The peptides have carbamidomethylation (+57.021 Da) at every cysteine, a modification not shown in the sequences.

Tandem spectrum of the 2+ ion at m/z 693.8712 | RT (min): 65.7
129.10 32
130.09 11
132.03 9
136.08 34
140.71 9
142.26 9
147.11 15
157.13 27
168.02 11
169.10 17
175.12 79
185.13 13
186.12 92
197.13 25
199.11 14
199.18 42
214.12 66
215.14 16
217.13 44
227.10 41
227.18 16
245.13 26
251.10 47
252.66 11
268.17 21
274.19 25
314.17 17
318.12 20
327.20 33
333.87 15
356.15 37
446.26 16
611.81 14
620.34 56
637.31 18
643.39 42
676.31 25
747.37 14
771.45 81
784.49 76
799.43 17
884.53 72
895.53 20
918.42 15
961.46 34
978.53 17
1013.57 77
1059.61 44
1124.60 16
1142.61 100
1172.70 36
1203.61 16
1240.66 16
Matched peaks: 175.12 y1 +R, 274.19 y2 +V, 643.39 y5 +QQI, 771.45 y6 +Q, 884.53 y7 +I, 1013.57 y8 +E, 1142.61 y9 +E, 620.34 y10(2+) +P, 245.13 b2 +FP, 1124.60 y9-H2O, 217.13 a2, 356.15 internal PEE
Likeliest peptide: FPEEIQQQIVR
Confidence: 99%
Explained intensity: 39% | Bond coverage: 8 of 10 | Neutral mass: 1385.728 Da
Another precursor seems to contribute: NVIFQPVAELKK (2+), giving 147.11 y1, 214.12 b2, 327.20 b3, 784.49 y7, 1059.61 y9, 1172.70 y10

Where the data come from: Sample from Homo sapiens. Sample conditions: material: retinal pigment epithelium, organelle-enriched fraction; clinical group: early AMD (Minnesota Grading System stage 2). Protease for the digest: trypsin. Spectra were acquired on Orbitrap Fusion Lumos.